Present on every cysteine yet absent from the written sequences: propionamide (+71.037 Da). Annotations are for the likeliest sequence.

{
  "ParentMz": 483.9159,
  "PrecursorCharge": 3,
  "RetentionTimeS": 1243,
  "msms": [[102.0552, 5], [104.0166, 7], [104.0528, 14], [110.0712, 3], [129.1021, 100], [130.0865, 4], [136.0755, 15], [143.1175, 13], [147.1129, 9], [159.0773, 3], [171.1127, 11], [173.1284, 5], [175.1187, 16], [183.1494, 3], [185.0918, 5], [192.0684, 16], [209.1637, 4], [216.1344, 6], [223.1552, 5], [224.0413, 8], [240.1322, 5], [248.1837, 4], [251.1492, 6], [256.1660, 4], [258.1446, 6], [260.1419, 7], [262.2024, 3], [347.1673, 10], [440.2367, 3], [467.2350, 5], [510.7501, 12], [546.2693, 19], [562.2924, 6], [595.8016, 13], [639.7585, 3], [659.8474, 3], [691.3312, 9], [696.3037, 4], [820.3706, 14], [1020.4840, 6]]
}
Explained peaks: {"102.0552": "Imm-E", "104.0528": "Imm-M", "175.1187": "y1", "240.1322": "internal VAS-H2O", "258.1446": "internal VAS", "260.1419": "b2", "347.1673": "y3", "440.2367": "y12^3", "467.2350": "y8^2", "510.7501": "y9^2", "546.2693": "y10^2", "562.2924": "y5", "595.8016": "y11^2", "659.8474": "y12^2", "691.3312": "y6", "820.3706": "y7", "1020.4840": "y9"}
Candidate peptides: {"MKVASLEESKGDR": 0.99}
Modifications: none | Backbone bonds with an ion: 10 of 12 | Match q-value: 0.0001 | Observed mass: 1448.726 Da | Order not shown by the fragments: S9-K10, G11-D12

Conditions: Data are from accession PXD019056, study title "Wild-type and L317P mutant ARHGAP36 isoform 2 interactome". Species of origin: Mus musculus. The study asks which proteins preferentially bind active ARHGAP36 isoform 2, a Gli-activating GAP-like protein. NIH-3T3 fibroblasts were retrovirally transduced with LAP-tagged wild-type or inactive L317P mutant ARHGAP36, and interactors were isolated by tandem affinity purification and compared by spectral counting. Sample conditions: strain: NIH-3T3; material: fibroblast cells; treatment: retroviral transduction of ARHGAP36-LAP; time: 24 hours after transduction; medium: DMEM with 10% calf serum; extract: LAP tandem affinity purification (anti-GFP and S-protein beads), on-bead digest. The proteins were cleaved with trypsin.